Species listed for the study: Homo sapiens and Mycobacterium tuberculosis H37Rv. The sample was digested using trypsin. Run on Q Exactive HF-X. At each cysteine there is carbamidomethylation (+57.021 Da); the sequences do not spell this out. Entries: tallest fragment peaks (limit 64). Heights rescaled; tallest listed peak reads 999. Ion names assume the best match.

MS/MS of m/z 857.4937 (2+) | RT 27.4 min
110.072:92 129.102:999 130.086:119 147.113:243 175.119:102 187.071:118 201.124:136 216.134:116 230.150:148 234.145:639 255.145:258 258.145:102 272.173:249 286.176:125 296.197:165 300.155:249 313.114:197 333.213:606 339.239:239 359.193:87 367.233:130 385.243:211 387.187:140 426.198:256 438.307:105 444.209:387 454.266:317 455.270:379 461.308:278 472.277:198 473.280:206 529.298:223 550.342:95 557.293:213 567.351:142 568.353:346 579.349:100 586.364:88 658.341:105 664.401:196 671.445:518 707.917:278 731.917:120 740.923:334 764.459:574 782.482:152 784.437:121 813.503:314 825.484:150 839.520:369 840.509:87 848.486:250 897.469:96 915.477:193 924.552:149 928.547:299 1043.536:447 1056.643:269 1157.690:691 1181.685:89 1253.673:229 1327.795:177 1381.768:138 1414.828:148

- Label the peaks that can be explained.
  147.113 -> y1 +K; 234.145 -> y2 +S; 333.213 -> y3 +V; 461.308 -> y4 +K; 671.445 -> y6 +PL; 928.547 -> y8 +EQ; 1056.643 -> y9 +K; 1157.690 -> y10 +T; 579.349 -> y10 2+; 1327.795 -> y12 +GI; 664.401 -> y12 2+; 1414.828 -> y13 +S; 707.917 -> y13 2+; 764.459 -> y14 2+ +L; 187.071 -> b2 +AD; 300.155 -> b3 +L; 387.187 -> b4 +S; 444.209 -> b5 +G; 557.293 -> b6 +I; 658.341 -> b7 +T; 915.477 -> b9 +KE; 1043.536 -> b10 +Q; 1253.673 -> b12 +PL; 1381.768 -> b13 +K; 740.923 -> b14 2+ +V; 784.437 -> b15 2+ +S; 129.102 -> y1-H2O; 130.086 -> y1-NH3; 216.134 -> y2-H2O; 782.482 -> y7-NH3; 426.198 -> b5-H2O; 897.469 -> b9-H2O; 731.917 -> b14-H2O 2+; 359.193 -> a4; 529.298 -> a6; 848.486 -> p-H2O 2+; 201.124 -> int(LS); 230.150 -> int(TK); 258.145 -> int(KE); 339.239 -> int(PLK); 438.307 -> int(PLKV); 472.277 -> int(ITKE)

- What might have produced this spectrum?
  1. ADLSGITKEQPLKVSK - 99%

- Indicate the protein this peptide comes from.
  Alpha-1-antiproteinase (SERPINA1, P34955, Bos taurus), residues 338 to 353.

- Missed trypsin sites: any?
  After K8 and K13; 2 in total.

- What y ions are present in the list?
  y1, y2, y3, y4, y6, y8, y9, y10, y12, y13 and y14.